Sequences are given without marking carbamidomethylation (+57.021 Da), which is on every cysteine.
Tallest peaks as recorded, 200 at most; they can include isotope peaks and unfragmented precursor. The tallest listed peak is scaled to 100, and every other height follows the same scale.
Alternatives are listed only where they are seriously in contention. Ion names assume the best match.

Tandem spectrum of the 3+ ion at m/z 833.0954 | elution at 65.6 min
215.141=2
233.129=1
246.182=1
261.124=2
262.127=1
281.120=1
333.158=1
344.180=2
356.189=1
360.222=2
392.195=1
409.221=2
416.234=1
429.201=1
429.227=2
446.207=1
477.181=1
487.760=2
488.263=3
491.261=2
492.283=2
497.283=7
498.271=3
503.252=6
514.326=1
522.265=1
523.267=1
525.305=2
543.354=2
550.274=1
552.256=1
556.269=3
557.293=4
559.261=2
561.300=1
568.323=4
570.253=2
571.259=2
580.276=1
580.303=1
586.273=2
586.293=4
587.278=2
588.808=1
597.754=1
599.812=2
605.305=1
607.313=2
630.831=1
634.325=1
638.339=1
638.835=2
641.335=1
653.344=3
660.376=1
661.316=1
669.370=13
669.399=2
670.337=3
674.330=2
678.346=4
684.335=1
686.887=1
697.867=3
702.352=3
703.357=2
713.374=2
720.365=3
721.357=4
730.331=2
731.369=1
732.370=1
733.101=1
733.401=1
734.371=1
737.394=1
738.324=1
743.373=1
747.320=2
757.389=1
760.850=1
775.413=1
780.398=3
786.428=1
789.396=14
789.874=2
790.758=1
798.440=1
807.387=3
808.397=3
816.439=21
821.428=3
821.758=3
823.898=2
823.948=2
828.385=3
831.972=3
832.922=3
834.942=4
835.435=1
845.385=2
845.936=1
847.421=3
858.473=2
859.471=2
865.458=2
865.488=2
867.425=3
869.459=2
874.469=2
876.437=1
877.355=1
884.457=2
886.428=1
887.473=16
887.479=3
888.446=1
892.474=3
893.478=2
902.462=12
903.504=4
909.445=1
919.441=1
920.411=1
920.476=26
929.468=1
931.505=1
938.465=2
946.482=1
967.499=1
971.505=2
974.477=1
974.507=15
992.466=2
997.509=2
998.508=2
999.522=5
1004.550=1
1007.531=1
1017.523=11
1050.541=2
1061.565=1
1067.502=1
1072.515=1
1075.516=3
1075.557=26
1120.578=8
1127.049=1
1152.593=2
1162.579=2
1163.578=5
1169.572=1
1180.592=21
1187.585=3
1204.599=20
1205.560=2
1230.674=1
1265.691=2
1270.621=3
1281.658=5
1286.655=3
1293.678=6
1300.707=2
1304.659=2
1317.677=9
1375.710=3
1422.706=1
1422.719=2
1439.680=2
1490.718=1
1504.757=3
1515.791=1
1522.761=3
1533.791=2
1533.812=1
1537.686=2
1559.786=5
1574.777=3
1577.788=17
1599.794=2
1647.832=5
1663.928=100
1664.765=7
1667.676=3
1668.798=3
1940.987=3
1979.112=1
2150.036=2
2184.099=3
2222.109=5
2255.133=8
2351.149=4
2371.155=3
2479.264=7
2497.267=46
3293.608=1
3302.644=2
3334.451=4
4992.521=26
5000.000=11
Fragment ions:
215.141	a2
233.129	int(PY-28)
246.182	y2
261.124	int(PY)
344.180	int(IET)
360.222	y3
429.201	b4
487.760	y9^2
492.283	int(KYSL)
497.283	y4
503.252	int(PYIE)
557.293	b5
568.323	y5
638.339	b11-18^2
638.835	b11-17^2
669.370	y6
702.352	b6-18
703.357	b6-18 iso1
720.365	b6
780.398	y14-18^2
789.396	y14^2
807.387	b7
816.439	y7
845.936	y15^2
869.459	y8-18
887.473	y8
892.474	a8
893.478	a8 iso1
902.462	b8-18
920.476	b8
974.507	y9
999.522	b9-18
1017.523	b9
1075.557	y10
1152.593	a10
1162.579	b10-18
1163.578	b10-17
1180.592	b10
1187.585	y11-17
1204.599	y11
1293.678	b11
1317.677	y12
1422.719	b12
1559.786	y14-18
1577.788	y14
1940.987	y17
2184.099	y19
2255.133	y20
2351.149	b21
2497.267	p
Best hit: ELADKYSLPYIETSAFTAHNVK
Match probability: 99%
Modified residues: none
Precursor mass error: +4.3 ppm
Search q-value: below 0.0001
Residues whose order the peaks leave open: E1-L2
Likely also present: YRIPESLFNPSIVK, charge 2, m/z 831.97; its peaks: y5 543.354, b7 859.471, b9 1120.578, y11 1230.674, b11 1304.659

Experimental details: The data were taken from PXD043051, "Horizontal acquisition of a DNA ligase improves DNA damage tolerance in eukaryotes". The sample derives from Adineta vaga. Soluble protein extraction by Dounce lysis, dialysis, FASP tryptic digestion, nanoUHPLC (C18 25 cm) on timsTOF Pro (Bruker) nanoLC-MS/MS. Sample conditions: material: whole animal soluble protein extract. Digestion enzyme: trypsin. MS/MS acquired on timsTOF Pro.